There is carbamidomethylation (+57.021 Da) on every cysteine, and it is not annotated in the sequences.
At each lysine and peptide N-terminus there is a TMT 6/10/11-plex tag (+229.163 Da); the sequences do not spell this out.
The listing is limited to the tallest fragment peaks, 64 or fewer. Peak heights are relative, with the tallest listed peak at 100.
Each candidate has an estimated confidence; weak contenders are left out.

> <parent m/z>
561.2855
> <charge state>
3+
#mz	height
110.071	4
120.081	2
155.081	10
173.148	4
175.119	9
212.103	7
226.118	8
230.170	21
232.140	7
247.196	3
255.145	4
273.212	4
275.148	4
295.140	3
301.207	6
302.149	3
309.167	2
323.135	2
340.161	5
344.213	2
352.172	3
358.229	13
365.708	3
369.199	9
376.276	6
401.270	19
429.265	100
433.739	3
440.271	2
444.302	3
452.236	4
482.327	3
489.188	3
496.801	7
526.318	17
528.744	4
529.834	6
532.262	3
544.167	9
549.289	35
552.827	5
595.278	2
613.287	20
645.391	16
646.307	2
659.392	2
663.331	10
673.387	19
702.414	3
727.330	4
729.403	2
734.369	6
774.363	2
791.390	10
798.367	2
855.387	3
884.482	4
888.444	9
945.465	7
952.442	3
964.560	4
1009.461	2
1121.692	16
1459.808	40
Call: AGAPFGPGANPM[+15.9949]HGR
Est. probability: 99%
Formula: C70[13C]4H113N22[15N]O20S
Matched intensity: 72%
Bond coverage: 13 of 14
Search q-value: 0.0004
Residues the ladder does not order: P11-M12
Matched peaks: Imm-H (110.071), Imm-F (120.081), int GP (155.081), y1 (175.119), int NP (212.103), int GAP (226.118), whole tag (230.170), y2 (232.140), a1 (273.212), b1 (301.207), int PFG (302.149), int PGAN (340.161), y3-17 (352.172), b2 (358.229), y3 (369.199), a3 (401.270), b3 (429.265), y4-64 (452.236), b4 (526.318), y5-64 (549.289), y5 (613.287), a5 (645.391), y6-64 (663.331), b5 (673.387), y6 (727.330), y7-64 (734.369), y8-64 (791.390), y7 (798.367), y8 (855.387), b8 (884.482), y9-64 (888.444), y10-64 (945.465), y9 (952.442), y10 (1009.461)

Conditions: The digestion used trypsin. The experiment used Orbitrap Fusion Lumos as its mass spectrometer.